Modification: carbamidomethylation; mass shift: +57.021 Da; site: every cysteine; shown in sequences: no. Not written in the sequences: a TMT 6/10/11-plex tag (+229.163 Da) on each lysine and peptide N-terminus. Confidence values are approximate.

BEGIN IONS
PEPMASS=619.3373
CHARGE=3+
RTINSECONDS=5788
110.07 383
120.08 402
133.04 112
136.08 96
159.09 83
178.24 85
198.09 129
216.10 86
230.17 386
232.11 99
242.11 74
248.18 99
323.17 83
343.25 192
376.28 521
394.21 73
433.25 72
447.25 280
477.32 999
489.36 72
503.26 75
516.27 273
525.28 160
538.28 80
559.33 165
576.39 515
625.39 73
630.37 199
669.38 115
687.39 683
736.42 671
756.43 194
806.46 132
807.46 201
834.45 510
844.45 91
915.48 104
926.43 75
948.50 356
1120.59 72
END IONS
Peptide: LSEAGFNTACVTK
P(correct): 99%
PTMs: only the fixed ones | Mass error: -0.8 ppm | Backbone bonds with an ion: 11 of 12 | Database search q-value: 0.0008 | Organism: Felis catus | Precursor neutral mass: 1854.990 Da | Specificity: one end was not made by the enzyme | Residues whose order the peaks leave open: S2-E3
Annotation: 120.08 [immonium F] | 133.04 [immonium C(cam)] | 198.09 [int(NT-H2O)] | 216.10 [int(NT)] | 230.17 [tag ion] | 343.25 [b1+] | 376.28 [y1+] | 477.32 [y2+] | 503.26 [y7-NH3++] | 559.33 [b3+] | 576.39 [y3+] | 630.37 [b4+] | 669.38 [b5-H2O+] | 687.39 [b5+] | 736.42 [y4+] | 806.46 [a6+] | 807.46 [y5+] | 834.45 [b6+] | 948.50 [b7+] | 1120.59 [b9+]

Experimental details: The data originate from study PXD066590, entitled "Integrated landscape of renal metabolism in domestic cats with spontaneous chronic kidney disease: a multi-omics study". Source organism: Felis catus. Sample details: material: kidney cortex. The peptides result from digestion with trypsin. Spectrometer: Orbitrap Fusion Lumos.